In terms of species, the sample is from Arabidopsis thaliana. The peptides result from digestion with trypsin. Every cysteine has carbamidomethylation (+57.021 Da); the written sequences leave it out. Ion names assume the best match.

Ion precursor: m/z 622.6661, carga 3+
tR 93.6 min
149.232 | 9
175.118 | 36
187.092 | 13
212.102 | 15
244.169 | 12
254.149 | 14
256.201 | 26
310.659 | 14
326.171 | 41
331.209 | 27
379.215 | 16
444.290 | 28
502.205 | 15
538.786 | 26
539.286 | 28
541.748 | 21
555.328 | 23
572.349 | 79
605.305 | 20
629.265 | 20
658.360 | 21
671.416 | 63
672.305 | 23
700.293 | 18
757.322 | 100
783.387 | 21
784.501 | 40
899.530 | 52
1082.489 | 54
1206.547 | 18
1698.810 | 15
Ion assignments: 175.118 y1+ | 326.171 internal PLD | 331.209 y3+ | 444.290 y4+ | 541.748 b10++ | 555.328 y10++ | 572.349 y5+ | 629.265 b5+ | 671.416 y6+ | 672.305 a6+ | 700.293 b6+ | 757.322 b7+ | 784.501 y7+ | 899.530 y8+ | 1082.489 b10+
Proposed sequence: NRDENAGPLDLVQIGVR
Confidence: high, 99%
Modifications: none
Precursor mass error: +0.5 ppm
Explained intensity: 69%
Cleavages seen: 10 of 16
Order taken from the database: N1-N5, P8-L9, G15-V16